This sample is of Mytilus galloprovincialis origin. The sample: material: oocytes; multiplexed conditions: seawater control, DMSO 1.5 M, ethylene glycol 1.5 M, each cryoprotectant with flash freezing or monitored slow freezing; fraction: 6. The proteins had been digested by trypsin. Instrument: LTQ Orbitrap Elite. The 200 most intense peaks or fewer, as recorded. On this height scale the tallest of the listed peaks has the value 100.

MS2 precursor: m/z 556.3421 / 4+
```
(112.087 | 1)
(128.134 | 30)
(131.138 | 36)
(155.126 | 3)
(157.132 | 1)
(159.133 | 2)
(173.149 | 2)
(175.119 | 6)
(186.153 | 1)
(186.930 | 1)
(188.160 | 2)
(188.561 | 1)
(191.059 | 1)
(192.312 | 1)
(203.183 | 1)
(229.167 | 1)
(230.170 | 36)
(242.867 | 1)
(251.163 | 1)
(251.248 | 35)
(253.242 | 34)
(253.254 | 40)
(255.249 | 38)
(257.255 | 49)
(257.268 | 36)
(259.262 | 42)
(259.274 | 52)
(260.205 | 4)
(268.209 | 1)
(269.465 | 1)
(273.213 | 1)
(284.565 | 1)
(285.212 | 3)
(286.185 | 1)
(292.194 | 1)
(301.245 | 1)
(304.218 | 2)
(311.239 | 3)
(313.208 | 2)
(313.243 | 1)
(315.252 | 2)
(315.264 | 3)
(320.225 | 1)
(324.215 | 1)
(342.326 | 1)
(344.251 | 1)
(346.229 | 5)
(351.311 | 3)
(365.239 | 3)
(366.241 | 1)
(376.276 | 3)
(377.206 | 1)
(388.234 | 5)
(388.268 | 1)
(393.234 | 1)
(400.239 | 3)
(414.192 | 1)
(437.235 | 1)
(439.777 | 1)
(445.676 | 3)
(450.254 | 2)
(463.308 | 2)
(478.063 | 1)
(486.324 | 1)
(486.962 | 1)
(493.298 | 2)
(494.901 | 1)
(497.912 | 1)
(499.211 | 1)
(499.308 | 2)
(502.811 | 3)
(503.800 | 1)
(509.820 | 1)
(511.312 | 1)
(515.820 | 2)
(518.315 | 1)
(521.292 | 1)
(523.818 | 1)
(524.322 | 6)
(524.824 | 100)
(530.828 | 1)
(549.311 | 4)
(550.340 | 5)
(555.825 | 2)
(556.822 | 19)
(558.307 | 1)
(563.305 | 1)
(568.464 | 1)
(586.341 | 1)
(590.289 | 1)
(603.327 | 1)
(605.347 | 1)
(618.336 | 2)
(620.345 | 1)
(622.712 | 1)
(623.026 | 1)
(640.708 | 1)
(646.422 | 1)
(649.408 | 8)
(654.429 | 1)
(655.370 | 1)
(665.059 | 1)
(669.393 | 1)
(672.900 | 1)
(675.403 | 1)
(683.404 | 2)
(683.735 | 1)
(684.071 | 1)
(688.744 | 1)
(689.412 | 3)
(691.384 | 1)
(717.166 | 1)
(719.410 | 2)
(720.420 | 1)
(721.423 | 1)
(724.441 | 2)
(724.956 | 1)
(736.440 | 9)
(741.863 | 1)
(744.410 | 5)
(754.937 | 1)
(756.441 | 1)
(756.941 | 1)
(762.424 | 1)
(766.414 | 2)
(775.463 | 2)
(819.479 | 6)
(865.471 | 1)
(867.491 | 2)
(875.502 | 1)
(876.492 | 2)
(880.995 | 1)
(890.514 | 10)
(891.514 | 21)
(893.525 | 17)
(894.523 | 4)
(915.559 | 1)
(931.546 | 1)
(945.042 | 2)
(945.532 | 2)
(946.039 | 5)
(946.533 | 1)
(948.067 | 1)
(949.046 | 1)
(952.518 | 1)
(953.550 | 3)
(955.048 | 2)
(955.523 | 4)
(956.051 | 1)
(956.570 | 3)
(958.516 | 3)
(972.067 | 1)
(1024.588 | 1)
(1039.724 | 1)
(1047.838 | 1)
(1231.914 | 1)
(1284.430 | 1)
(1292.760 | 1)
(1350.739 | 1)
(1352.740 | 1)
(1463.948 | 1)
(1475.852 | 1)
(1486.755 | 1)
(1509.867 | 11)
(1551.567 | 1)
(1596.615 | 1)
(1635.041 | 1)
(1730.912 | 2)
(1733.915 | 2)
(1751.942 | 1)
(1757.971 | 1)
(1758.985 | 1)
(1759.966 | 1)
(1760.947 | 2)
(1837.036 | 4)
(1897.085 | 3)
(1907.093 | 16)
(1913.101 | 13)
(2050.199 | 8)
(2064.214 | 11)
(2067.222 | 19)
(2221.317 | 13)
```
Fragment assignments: y1 +R = 175.119, y3 +NK(+229.16) = 646.422, y4 +E = 775.463, y4(2+) = 388.234, y7(2+) +PK(+229.16)D = 672.900, y10(2+) +GAK(+229.16) = 915.559, b1 +(+229.16)-Y = 393.234, b2 +G = 450.254, b3 +A = 521.292, b4(2+) +K(+229.16) = 439.777, b7(2+) +PK(+229.16)D = 724.441, b10(3+) +ENK(+229.16) = 683.404, y5-NH3(2+) = 437.235, a1 = 365.239, a3 = 493.298, immonium R-NH3 = 112.087, cleaved tag = 230.170, reporter ion = 128.134, reporter ion = 131.138, a1 M+1 = 366.241, b10(3+) M+1 = 683.735, b10(3+) M+2 = 684.071
Interpretation: (+229.16)-YGAK(+229.16)PK(+229.16)DENK(+229.16)R, 0.90
Precursor mass error: +1.7 ppm | Bond coverage: 7 of 10 | Protein: Vitellogenin domain-containing protein (MGAL_10B076141, A0A8B6HLJ4) | Position in protein: 1325-1335 | Residues the ladder does not order: P5-D7, N9-K10